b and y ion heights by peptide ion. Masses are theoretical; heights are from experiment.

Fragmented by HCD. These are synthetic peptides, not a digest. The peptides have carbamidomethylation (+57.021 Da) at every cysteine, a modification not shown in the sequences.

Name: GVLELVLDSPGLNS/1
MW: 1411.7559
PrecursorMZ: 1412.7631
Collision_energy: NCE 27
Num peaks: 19
220.093 1 y2+
270.181 6 b3+
333.177 1 y3+
399.224 17 b4+
487.251 100 y5+
512.308 42 b5+
574.283 48 y6+
611.376 62 b6+
689.310 3 y7+
724.460 24 b7+
802.394 17 y8+
839.487 14 b8+
901.463 5 y9+
926.519 29 b9+
1014.547 2 y10+
1023.572 2 b10+
1080.594 5 b11+
1193.678 7 b12+
1307.721 4 b13+

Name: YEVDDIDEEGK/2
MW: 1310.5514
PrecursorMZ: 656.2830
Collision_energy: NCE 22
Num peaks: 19
147.113 2 y1+
204.134 5 y2+
293.113 97 b2+
333.177 4 y3+
392.182 14 b3+
462.219 4 y4+
507.209 5 b4+
510.230 7 y9++
574.751 2 y10++
577.246 11 y5+
622.235 3 b5+
690.330 8 y6+
735.320 2 b6+
805.357 13 y7+
850.346 2 b7+
920.384 49 y8+
1019.453 100 y9+
1108.432 1 b9+
1148.495 10 y10+

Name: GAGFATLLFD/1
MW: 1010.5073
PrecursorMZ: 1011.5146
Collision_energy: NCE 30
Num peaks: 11
129.066 7 b2+
186.087 14 b3+
281.113 93 y2+
333.156 68 b4+
394.197 18 y3+
404.193 79 b5+
505.241 79 b6+
608.329 11 y5+
618.325 100 b7+
731.409 39 b8+
878.477 7 b9+

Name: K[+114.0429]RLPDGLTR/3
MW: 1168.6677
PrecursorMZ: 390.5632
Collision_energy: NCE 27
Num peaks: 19
175.119 8 y1+
195.129 3 y3++
223.640 2 y4++
256.669 2 b3++
276.167 47 y2+
329.680 36 y6++
362.709 9 b5++
386.222 2 y7++
389.251 14 y3+
391.219 2 b6++
399.246 5 b2+
446.272 100 y4+
464.272 11 y8++
512.330 11 b3+
561.299 60 y5+
658.352 19 y6+
724.410 10 b5+
771.436 5 y7+
781.432 3 b6+

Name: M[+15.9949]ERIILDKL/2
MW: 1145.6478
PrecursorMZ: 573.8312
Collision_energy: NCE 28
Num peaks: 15
132.102 5 y1+
260.197 29 y2+
330.181 2 b5++
375.224 13 y3+
386.723 2 b6++
433.186 2 b3+
444.236 4 b7++
488.308 7 y4+
508.284 11 b8++
546.270 6 b4+
601.392 2 y5+
659.354 32 b5+
772.439 60 b6+
887.466 100 b7+
1015.560 6 b8+

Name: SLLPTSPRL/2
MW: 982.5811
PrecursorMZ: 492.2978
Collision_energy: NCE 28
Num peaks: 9
201.123 47 b2+
314.207 9 b3+
335.698 66 y6++
385.256 2 y3+
392.240 15 y7++
472.288 6 y4+
573.336 10 y5+
670.388 100 y6+
783.472 9 y7+

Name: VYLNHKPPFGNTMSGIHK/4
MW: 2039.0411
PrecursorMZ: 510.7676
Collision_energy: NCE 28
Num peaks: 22
147.113 27 y1+
263.139 18 b2+
271.158 6 y5++
284.172 21 y2+
387.202 12 y7++
454.277 18 y4+
541.309 100 y5+
555.616 12 y15+++
577.311 6 b10++
586.299 6 b16+++
593.310 36 y16+++
594.795 12 y11++
627.325 9 b5+
631.986 3 b17+++
634.333 21 b11++
643.322 30 y12++
647.665 24 y17+++
672.350 21 y6+
684.857 30 b12++
707.369 9 y13++
773.397 6 y7+
775.898 3 y14++

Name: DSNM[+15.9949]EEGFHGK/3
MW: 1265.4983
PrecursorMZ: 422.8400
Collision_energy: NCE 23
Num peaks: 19
147.113 2 y1+
171.100 2 y3++
203.066 30 b2+
204.134 14 y2+
244.634 1 y4++
273.145 16 y5++
317.109 4 b3+
337.666 8 y6++
341.193 12 y3+
402.188 13 y7++
464.145 6 b4+
475.705 41 y8++
488.262 4 y4+
532.727 100 y9++
545.283 25 y5+
576.243 25 y10++
593.187 4 b5+
674.326 11 y6+
803.368 13 y7+

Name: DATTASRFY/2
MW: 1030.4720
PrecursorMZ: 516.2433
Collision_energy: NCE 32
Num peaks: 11
182.081 8 y1+
187.071 41 b2+
288.119 11 b3+
329.150 7 y2+
372.687 2 y6++
485.251 7 y3+
572.283 57 y4+
643.320 100 y5+
703.337 6 b7+
744.367 97 y6+
845.415 46 y7+

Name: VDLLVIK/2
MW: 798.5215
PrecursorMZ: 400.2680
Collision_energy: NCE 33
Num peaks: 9
147.113 55 y1+
215.103 45 b2+
260.197 100 y2+
328.187 20 b3+
359.265 57 y3+
441.271 69 b4+
472.349 38 y4+
585.433 56 y5+
700.460 87 y6+

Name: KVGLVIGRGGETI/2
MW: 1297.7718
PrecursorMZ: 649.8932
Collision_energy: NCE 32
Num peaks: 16
132.102 4 y1+
228.171 25 b2+
233.150 12 y2+
285.192 8 b3+
398.276 13 b4+
497.345 13 b5+
533.822 10 b11++
584.346 13 b12++
610.429 8 b6+
689.358 40 y7+
802.442 54 y8+
901.510 50 y9+
1014.594 10 y10+
1066.637 4 b11+
1071.616 100 y11+
1170.684 33 y12+

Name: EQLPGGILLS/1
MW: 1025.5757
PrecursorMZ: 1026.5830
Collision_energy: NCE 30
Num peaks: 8
258.108 24 b2+
371.193 16 b3+
582.288 12 b6+
656.398 100 y7+
695.372 25 b7+
769.482 22 y8+
808.456 30 b8+
921.540 8 b9+